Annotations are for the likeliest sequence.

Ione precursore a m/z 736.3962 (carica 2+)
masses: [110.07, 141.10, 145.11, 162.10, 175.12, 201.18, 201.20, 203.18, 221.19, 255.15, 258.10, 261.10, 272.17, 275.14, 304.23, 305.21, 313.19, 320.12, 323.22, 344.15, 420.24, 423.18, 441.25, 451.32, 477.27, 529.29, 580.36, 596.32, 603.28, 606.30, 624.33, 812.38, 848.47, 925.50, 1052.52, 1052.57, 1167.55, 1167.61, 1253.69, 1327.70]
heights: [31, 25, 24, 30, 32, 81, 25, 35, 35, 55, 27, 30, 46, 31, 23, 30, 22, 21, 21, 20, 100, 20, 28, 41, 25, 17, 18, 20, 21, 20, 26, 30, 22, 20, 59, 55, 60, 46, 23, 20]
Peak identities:
272.17: y2 +PR
848.47: y7
1052.57: y9 +GF
420.24: b1 +[+304.2054]-D
477.27: b2 +G
624.33: b3 +F
925.50: b6 +STL
255.15: y2-NH3
529.29: y4-H2O
596.32: a3
Best match: [+304.2054]-DGFSTLQFPR - very strong
Mods: an iTRAQ 8-plex tag on the N-terminus | Mass error: +0.3 ppm | Bond coverage: 5 of 9 | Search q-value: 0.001 | Protein's organism: Rattus norvegicus | Observed mass: 1470.778 Da

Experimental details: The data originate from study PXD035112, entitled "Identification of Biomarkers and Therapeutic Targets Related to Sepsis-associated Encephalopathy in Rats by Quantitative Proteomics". Organism of origin: Rattus norvegicus. Conditions of this sample: strain: Sprague-Dawley; material: whole brain tissue; time: 24 h after surgery; mixed groups: cecal ligation and puncture sepsis and sham surgery. Protease used: trypsin. MS/MS acquired on TripleTOF 5600.